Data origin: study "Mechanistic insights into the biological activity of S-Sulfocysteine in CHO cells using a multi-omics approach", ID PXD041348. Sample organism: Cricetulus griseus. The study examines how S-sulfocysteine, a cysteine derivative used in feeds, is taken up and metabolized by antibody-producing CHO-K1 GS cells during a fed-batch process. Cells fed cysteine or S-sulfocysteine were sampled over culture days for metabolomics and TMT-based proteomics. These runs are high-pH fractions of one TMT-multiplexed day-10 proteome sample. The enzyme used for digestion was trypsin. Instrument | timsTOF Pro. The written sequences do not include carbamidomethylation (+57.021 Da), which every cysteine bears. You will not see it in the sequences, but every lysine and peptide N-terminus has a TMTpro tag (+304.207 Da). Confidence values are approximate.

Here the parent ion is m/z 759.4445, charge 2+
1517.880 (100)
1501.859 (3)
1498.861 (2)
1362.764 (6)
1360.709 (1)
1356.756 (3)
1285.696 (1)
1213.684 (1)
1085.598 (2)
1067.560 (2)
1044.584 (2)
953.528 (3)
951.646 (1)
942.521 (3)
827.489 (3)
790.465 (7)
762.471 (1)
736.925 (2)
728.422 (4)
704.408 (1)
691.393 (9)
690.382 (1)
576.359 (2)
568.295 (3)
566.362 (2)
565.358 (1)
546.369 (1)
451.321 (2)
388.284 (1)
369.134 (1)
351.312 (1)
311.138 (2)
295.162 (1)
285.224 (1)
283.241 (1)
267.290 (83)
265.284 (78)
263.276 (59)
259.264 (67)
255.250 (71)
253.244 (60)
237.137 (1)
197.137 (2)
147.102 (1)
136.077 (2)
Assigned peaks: 451.321 y1 +K, 565.358 y2 +N, 728.422 y3 +Y, 827.489 y4 +V, 942.521 y5 +D, 576.359 b3 +GLT, 691.393 b4 +D, 790.465 b5 +V, 953.528 b6 +Y, 1067.560 b7 +N, 1517.880 parent, 136.077 Imm-Y
Candidate peptides:
- GLTDVYNK: medium
Precursor neutral mass: 1516.874 Da